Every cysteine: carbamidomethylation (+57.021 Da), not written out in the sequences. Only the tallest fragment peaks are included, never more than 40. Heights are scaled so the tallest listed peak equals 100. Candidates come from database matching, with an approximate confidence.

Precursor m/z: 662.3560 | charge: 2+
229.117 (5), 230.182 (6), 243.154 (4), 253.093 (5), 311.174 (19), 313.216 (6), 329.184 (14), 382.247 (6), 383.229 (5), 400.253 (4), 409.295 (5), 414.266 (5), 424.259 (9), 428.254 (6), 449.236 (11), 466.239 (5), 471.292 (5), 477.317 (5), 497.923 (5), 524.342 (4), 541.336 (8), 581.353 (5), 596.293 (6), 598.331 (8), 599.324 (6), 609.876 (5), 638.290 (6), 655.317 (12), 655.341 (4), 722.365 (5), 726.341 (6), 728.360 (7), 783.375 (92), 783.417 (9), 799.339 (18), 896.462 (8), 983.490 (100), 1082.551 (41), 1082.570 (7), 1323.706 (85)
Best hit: GALVSIGAHDIDR
Reliability: 99%
Explained intensity: 70%
Bond coverage: 7 of 12
From protein: Chorismate synthase (aroC, Q57ET8)
Protein positions: 158-170
Stretches of unproven order: G1-A2, H9-R13
Matched peaks:
- internal DI, 229.117
- internal HD, 253.093
- internal SIGA, 329.184
- a5, 400.253
- b5, 428.254
- b6, 541.336
- y11^2+, 598.331
- y5-NH3, 638.290
- y5, 655.317
- y6, 726.341
- y7, 783.375
- y8, 896.462
- y9, 983.490
- y10, 1082.551
- precursor, 1323.706

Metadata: Source species: Brucella abortus. Sample details: material: cell lysate; extract: Strep-tag affinity pull-down of MpcA (MagStrep XT beads). The protease here was trypsin. What were the spectra measured on? timsTOF Pro.